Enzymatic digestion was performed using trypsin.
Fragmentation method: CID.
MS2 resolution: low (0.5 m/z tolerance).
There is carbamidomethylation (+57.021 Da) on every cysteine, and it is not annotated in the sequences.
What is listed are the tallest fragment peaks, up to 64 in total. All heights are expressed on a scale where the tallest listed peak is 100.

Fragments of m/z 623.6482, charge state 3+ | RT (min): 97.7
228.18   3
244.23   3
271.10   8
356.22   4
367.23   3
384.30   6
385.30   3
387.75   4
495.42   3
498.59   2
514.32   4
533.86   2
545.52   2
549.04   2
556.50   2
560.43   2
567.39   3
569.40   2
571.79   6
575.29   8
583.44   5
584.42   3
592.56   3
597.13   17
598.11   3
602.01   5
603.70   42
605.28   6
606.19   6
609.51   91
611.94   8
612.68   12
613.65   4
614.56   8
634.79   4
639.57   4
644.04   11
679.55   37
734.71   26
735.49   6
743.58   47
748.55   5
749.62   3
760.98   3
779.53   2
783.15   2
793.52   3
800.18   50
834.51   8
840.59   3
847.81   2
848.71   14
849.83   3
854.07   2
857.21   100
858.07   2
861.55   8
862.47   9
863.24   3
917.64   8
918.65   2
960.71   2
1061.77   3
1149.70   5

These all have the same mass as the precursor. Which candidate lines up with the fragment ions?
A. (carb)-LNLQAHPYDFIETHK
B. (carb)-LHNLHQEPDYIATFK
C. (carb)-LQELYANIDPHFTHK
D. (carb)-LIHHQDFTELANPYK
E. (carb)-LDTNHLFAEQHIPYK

(A)
b and y ions matched in the spectrum: 15 for A, 3 for B, 5 for C, 6 for D and 3 for E.

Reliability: 0.85
Explained peaks: 857.21 -> y14^2+, 800.18 -> y13^2+, 743.58 -> y12^2+, 679.55 -> y11^2+, 612.68 -> b10-18^2+, 644.04 -> y10^2+, 575.29 -> y9^2+ or b14^3+, 271.10 -> b2, 384.30 -> b3, 1149.70 -> y9, 583.44 -> b5, 356.22 -> a3, 514.32 -> y4, 793.52 -> b13^2+